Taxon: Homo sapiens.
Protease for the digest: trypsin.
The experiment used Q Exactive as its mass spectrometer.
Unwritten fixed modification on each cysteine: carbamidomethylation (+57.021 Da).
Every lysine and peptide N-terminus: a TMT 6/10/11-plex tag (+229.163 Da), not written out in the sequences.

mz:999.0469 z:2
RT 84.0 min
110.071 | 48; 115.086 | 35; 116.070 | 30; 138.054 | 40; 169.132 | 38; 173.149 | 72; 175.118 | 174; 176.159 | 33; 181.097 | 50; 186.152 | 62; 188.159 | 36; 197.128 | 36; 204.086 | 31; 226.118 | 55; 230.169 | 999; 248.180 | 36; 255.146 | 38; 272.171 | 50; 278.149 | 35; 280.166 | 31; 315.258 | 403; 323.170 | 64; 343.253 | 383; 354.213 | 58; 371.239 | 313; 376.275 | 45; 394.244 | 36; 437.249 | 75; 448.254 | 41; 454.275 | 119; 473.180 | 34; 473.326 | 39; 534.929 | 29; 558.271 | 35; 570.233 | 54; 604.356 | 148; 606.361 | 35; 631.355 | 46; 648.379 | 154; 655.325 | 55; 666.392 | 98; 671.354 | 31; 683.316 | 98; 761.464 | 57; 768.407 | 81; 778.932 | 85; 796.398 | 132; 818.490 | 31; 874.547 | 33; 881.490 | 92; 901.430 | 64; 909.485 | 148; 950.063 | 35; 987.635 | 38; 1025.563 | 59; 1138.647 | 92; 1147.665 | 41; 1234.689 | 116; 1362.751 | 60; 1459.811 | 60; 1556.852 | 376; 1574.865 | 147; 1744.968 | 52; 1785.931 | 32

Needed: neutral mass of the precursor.
Multiplying (m/z − 1.00728) by 2 gives a neutral mass of 1996.079 Da.

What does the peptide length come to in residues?
15 residues in total.

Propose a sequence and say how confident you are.
LPPQSCLLLPPT[+79.9663]PVR
Probability correct: 99%

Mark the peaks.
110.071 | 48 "n/a"; 115.086 | 35 "n/a"; 116.070 | 30 "n/a"; 138.054 | 40 "n/a"; 169.132 | 38 "internal-PV-CO"; 173.149 | 72 "n/a"; 175.118 | 174 "y1"; 176.159 | 33 "n/a"; 181.097 | 50 "n/a"; 186.152 | 62 "n/a"; 188.159 | 36 "n/a"; 197.128 | 36 "internal-PV"; 204.086 | 31 "n/a"; 226.118 | 55 "internal-PQ"; 230.169 | 999 "tag ion"; 248.180 | 36 "n/a"; 255.146 | 38 "n/a"; 272.171 | 50 "n/a"; 278.149 | 35 "n/a"; 280.166 | 31 "n/a"; 315.258 | 403 "a1"; 323.170 | 64 "internal-PPQ"; 343.253 | 383 "b1"; 354.213 | 58 "y3-NH3"; 371.239 | 313 "y3"; 376.275 | 45 "n/a"; 394.244 | 36 "n/a"; 437.249 | 75 "n/a"; 448.254 | 41 "n/a"; 454.275 | 119 "y4-H3PO4"; 473.180 | 34 "internal-PQSC"; 473.326 | 39 "n/a"; 534.929 | 29 "n/a"; 558.271 | 35 "n/a"; 570.233 | 54 "internal-PPQSC"; 604.356 | 148 "n/a"; 606.361 | 35 "n/a"; 631.355 | 46 "n/a"; 648.379 | 154 "y6-H3PO4"; 655.325 | 55 "n/a"; 666.392 | 98 "n/a"; 671.354 | 31 "n/a"; 683.316 | 98 "internal-PPQSCL"; 761.464 | 57 "y7-H3PO4"; 768.407 | 81 "n/a"; 778.932 | 85 "y14-H3PO4++"; 796.398 | 132 "n/a"; 818.490 | 31 "n/a"; 874.547 | 33 "y8-H3PO4"; 881.490 | 92 "n/a"; 901.430 | 64 "n/a"; 909.485 | 148 "n/a"; 950.063 | 35 "p-H3PO4++"; 987.635 | 38 "y9-H3PO4"; 1025.563 | 59 "b7"; 1138.647 | 92 "b8"; 1147.665 | 41 "y10-H3PO4"; 1234.689 | 116 "n/a"; 1362.751 | 60 "y12-H3PO4"; 1459.811 | 60 "y13-H3PO4"; 1556.852 | 376 "y14-H3PO4"; 1574.865 | 147 "n/a"; 1744.968 | 52 "n/a"; 1785.931 | 32 "n/a"